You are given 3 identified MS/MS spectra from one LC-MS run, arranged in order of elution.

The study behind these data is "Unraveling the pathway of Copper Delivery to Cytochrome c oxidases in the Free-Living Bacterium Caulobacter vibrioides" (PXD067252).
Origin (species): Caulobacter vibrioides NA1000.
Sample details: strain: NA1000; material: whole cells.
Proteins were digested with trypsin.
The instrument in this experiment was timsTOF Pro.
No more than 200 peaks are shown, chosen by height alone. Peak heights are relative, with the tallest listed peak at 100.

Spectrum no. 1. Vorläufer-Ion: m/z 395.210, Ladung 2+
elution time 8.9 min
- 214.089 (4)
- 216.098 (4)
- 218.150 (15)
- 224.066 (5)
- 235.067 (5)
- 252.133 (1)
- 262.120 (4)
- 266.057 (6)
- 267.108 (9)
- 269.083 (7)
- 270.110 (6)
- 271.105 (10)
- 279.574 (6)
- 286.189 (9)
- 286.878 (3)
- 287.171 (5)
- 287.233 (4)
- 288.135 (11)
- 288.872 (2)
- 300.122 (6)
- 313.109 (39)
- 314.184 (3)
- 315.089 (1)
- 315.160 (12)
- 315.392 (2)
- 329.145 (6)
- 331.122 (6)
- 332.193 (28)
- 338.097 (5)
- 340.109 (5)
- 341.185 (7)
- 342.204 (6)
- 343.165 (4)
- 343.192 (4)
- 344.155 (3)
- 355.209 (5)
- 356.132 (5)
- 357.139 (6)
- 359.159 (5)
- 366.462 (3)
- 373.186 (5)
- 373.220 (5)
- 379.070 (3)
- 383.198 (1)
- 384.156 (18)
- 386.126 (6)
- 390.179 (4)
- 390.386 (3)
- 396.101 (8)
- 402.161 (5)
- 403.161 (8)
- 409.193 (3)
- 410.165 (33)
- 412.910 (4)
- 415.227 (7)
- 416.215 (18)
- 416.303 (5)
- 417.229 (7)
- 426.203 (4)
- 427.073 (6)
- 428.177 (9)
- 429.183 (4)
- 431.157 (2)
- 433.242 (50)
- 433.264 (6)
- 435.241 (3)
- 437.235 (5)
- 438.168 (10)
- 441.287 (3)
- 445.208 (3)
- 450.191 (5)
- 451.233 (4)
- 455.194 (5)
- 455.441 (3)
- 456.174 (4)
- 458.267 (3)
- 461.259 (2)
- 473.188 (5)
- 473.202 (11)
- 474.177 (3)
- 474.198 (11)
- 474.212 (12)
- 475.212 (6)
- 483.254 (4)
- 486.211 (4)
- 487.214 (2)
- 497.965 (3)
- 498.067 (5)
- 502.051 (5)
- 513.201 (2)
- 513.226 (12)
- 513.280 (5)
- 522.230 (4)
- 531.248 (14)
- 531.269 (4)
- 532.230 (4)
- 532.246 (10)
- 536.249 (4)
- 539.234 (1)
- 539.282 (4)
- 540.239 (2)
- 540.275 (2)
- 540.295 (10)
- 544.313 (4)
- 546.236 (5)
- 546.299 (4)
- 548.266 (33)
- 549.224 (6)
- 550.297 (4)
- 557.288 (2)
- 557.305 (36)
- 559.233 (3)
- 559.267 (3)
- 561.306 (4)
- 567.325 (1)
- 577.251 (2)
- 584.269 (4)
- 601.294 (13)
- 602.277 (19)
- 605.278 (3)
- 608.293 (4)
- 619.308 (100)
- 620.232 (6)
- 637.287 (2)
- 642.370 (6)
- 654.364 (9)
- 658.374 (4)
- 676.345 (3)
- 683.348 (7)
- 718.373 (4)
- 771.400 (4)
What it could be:
1) AVADTNAK (confidence 99%)
Bond coverage: 6 of 7
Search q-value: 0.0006
Protein: Conserved hypothetical membrane protein (CCNA_01724, A0A0H3C8N5)
Location: 81-88
Order taken from the database: A7-K8
What each peak is:
y2 218.150
y3 332.193
y4 433.242
y5 548.266
y6 619.308
y7 718.373
y3-H2O 314.184
y4-H2O 415.227
y4-NH3 416.215
y5-NH3 531.248
y6-H2O 601.294
y6-NH3 602.277
int(ADTN) 402.161

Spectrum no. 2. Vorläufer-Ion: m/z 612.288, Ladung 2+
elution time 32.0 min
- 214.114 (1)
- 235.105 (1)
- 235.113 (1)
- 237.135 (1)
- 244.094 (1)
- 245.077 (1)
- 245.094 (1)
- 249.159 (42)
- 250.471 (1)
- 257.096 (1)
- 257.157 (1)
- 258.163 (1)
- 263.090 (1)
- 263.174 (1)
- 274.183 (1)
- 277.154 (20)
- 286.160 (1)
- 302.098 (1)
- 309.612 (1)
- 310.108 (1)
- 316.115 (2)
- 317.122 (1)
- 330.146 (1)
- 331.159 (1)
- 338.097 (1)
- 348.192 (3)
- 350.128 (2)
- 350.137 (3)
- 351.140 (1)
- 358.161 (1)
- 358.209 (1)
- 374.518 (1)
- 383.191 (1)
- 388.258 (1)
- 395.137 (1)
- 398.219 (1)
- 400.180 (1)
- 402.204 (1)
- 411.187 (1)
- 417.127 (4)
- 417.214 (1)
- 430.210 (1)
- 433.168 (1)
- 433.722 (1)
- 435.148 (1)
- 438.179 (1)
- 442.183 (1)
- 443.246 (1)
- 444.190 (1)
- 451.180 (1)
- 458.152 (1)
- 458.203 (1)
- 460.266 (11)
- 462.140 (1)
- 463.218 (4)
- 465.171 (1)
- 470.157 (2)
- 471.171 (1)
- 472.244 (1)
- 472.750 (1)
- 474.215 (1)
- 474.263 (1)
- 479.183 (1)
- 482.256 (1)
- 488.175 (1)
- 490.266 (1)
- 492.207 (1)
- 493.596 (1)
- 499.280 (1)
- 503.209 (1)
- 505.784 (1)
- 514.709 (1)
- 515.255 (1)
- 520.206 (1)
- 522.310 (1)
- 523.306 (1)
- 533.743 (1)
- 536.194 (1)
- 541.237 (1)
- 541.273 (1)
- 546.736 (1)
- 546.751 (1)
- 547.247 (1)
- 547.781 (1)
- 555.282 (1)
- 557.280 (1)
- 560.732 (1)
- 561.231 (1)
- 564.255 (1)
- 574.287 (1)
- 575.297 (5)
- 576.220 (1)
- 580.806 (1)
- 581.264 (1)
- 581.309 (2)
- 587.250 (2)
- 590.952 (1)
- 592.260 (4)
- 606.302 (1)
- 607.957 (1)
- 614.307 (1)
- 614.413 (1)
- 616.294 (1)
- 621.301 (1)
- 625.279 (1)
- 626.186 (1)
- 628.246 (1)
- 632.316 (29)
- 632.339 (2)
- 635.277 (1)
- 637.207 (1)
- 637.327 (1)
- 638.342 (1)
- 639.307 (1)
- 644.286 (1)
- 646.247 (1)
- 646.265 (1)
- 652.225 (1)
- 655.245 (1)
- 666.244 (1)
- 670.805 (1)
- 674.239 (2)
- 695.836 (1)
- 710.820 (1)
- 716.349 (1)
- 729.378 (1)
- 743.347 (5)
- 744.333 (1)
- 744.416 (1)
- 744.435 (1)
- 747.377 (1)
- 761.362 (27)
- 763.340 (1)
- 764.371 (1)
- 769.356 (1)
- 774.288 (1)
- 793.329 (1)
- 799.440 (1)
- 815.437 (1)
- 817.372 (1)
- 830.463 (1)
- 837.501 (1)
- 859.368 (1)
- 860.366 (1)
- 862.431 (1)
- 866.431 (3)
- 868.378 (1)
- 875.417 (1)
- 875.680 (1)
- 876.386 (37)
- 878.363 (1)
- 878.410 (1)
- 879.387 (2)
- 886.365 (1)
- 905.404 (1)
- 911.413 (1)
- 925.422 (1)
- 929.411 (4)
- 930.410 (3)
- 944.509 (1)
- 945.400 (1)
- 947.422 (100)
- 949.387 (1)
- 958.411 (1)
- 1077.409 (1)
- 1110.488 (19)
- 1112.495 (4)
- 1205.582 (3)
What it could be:
1) LYADEGDWVR (confidence 99%)
Bond coverage: 7 of 9
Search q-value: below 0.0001
Protein: RND family efflux transporter, MFP subunit (CCNA_03300, A0A0H3CC02)
Location: 99-108
Order taken from the database: W8-R10
What each peak is:
y3 460.266
y4 575.297
y5 632.316
y6 761.362
y7 876.386
y8 947.422
y8++ 474.215
y9 1110.488
b2 277.154
b3 348.192
b4 463.218
b5 592.260
y3-NH3 443.246
y4-H2O 557.280
y5-H2O 614.307
y6-H2O 743.347
y6-NH3 744.333
y7-NH3 859.368
y8-H2O 929.411
y9-H2O++ 546.736
a2 249.159
int(YA) 235.105
int(DE) 245.077
int(DEG) 302.098
int(ADE) 316.115
int(YAD) 350.137
int(DEGD) 417.127
int(GDWV) 458.203
int(EGDW) 488.175
int(ADE) iso1 317.122
int(YAD) iso1 351.140
y7-NH3 iso1 860.366
y8-H2O iso1 930.410

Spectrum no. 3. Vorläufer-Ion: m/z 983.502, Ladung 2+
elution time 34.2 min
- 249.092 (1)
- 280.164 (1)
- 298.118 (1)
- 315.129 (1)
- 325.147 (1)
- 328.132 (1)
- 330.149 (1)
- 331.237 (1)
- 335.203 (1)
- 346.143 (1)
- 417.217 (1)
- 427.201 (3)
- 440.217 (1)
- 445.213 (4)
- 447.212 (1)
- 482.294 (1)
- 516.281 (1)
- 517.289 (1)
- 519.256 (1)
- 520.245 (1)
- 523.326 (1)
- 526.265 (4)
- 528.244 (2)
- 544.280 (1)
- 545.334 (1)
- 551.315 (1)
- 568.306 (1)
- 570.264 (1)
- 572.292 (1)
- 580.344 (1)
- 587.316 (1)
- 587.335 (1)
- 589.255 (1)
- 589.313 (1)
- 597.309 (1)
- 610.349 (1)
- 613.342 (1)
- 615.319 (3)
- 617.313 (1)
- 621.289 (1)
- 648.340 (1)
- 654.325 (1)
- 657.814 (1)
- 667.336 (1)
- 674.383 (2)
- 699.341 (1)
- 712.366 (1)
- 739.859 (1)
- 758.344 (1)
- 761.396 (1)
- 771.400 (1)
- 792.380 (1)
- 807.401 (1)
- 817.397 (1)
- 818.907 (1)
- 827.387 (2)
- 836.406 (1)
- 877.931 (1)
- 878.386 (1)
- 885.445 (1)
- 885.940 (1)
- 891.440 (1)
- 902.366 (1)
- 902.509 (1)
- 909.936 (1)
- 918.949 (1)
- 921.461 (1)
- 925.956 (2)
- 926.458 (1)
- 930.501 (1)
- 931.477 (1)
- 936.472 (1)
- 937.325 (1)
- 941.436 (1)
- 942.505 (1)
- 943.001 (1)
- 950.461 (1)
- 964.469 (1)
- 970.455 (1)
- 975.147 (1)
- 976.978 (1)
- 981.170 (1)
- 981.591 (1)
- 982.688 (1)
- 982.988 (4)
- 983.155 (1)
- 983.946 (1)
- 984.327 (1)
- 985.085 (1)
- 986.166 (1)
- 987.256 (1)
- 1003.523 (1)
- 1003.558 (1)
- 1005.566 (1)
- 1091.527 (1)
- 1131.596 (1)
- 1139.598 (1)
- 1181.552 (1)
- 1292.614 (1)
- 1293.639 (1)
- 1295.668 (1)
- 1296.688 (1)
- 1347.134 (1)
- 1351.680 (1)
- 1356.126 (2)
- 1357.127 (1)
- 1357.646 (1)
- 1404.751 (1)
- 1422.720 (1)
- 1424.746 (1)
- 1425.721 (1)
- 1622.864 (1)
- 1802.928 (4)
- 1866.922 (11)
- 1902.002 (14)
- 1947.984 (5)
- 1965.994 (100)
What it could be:
1) VPM(+15.99)TVAGYQTLDEELKR (confidence 90%)
Bond coverage: 11 of 16
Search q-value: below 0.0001
Protein: Transcription elongation factor GreA (greA, B8H1V7)
Location: 4-20
Order taken from the database: G7-Y8, L11-D12, E14-R17
What each peak is:
y4 545.334
y5 674.383
y7 902.509
y8 1003.558
y9 1131.596
y11 1351.680
y12 1422.720
y13++ 761.396
y14 1622.864
y15++ 885.445
y16 1866.922
b4 445.213
b5 544.280
b6 615.319
b12 1292.614
y6-H2O 771.400
y11-H2O++ 667.336
y16-CH4SO 1802.928
b3-CH4SO 280.164
b4-H2O 427.201
b5-H2O 526.265
b6-CH4SO 551.315
b6-H2O 597.309
b7-H2O 654.325
b8-H2O 817.397
a4 417.217
a5 516.281
p 1965.994
y15++ iso1 885.940